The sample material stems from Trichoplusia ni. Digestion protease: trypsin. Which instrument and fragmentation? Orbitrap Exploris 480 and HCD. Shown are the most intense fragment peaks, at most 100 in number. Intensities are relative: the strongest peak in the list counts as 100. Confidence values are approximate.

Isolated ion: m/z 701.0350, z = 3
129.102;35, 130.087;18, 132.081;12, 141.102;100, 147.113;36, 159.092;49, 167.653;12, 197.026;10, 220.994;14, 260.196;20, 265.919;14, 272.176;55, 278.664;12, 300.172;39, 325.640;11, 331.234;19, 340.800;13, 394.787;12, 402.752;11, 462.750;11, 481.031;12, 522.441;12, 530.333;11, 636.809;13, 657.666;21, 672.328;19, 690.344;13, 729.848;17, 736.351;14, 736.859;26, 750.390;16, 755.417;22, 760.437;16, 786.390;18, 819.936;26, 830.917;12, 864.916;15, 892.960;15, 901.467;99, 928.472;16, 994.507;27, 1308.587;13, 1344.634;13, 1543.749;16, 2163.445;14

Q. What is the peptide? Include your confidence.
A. IWYEHRLIDDMVAQAIK (prob. 99%)

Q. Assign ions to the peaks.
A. {"129.102": "y_1-H2O", "130.087": "y_1-NH3", "147.113": "y_1", "159.092": "immonium W", "260.196": "y_2", "272.176": "a_2", "300.172": "b_2", "331.234": "y_3", "530.333": "y_5", "736.859": "b_11²⁺", "755.417": "y_13²⁺", "760.437": "y_7", "786.390": "b_12²⁺", "819.936": "y_14²⁺", "892.960": "y_15-NH3²⁺", "901.467": "y_15²⁺", "994.507": "y_16²⁺"}

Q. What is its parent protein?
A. Isocitrate dehydrogenase [NADP] (LOC113492710, A0A7E5VCU5), residues 268 to 284 (not unique: other genes encoding it, 1).

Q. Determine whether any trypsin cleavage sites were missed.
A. It contains 1, located after R6.

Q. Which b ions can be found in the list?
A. b2, b11 and b12.

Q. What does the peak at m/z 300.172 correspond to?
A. For m/z 300.172, the assignment is b_2: the first 2 residues (IW), charge 1+.